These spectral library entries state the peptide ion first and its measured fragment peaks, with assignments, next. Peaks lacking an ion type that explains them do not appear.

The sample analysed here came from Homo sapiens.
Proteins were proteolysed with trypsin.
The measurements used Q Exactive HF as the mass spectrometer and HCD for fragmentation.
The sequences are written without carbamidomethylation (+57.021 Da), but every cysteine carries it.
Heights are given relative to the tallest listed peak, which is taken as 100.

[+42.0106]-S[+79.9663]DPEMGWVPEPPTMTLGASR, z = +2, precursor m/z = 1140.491
159.092 2 imm W
227.103 3 internal-PE
262.152 3 y2
324.119 2 b3-98
358.144 4 internal-PEM
390.210 4 y4
415.165 7 internal-PEMG
453.162 25 b4-98
551.140 3 b4
584.203 11 b5-98
601.244 2 internal-PEMGW
604.341 2 y6
641.225 46 b6-98
700.313 4 internal-PEMGWV
739.201 3 b6
827.305 17 b7-98
925.280 3 b7
926.373 11 b8-98
1030.537 27 y10
1238.618 3 y12-18
1256.633 73 y12
1257.635 100 y12 M+1
1355.701 16 y13
1356.704 20 y13 M+1
1598.806 2 y15
P(correct): 99%

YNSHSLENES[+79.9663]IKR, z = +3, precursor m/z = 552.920
110.072 11 imm H
136.076 100 imm Y
175.119 18 y1
225.099 12 internal-SH
243.164 9 y4-98^2
250.119 5 a2
261.088 9 b2-17
278.114 22 b2
303.214 8 y2
312.131 4 internal-SHS
364.707 11 y6-98^2
413.695 4 y6^2
416.186 4 b7^2
416.299 7 y3
431.539 4 y10^3
460.549 6 y11^3
485.320 14 y4-98
498.564 5 y12^3
520.260 91 p-98^3
529.287 12 y9-98^2
546.915 5 p-18^3
547.247 12 p-17^3
583.298 5 y4
589.238 4 b5
597.816 19 y10-98^2
614.363 11 y5-98
641.332 26 y11-98^2
646.804 6 y10^2
690.320 5 y11^2
690.820 7 y11^2 M+1
698.354 19 y12-98^2
702.321 4 b6
728.406 15 y6-98
831.365 8 b7
857.449 9 y7-98
1057.566 6 y9-98
P(correct): 99%